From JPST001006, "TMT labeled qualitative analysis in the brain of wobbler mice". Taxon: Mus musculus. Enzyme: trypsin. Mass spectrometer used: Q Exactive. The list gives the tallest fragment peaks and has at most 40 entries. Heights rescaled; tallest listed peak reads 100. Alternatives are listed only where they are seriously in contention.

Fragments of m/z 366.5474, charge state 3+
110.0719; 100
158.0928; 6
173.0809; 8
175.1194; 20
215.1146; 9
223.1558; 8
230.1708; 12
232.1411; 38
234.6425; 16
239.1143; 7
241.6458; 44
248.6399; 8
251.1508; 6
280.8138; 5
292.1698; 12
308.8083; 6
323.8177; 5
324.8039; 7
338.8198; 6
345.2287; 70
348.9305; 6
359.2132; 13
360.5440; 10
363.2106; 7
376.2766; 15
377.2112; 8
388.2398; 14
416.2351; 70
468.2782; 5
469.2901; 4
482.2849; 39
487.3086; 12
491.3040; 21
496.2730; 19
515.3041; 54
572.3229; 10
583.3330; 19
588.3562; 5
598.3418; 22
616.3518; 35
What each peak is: [(175.1194, "y1 +R"), (232.1411, "y2 +G"), (345.2287, "y3 +I"), (482.2849, "y4 +H"), (241.6458, "y4++"), (583.3330, "y5 +T"), (292.1698, "y5++"), (416.2351, "b2 +[TMT6plex]-DA"), (515.3041, "b3 +V"), (616.3518, "b4 +T"), (377.2112, "b5++ +H"), (158.0928, "y1-NH3"), (215.1146, "y2-NH3"), (598.3418, "b4-H2O"), (388.2398, "a2"), (487.3086, "a3"), (588.3562, "a4"), (360.5440, "parent-H2O+++"), (223.1558, "internal HI-CO"), (239.1143, "internal TH"), (251.1508, "internal HI"), (110.0719, "H immonium"), (230.1708, "cleaved tag")]
What it could be:
* [TMT6plex]-DAVTHIGR [99%]
Modified residues: a TMT 6/10/11-plex tag on the N-terminus
Share of listed intensity explained: 79%
Cleavages seen: 6 of 7
From protein: Eukaryotic translation initiation factor 4E (Eif4e, P63073)
Location: 174-181
Organism: Mus musculus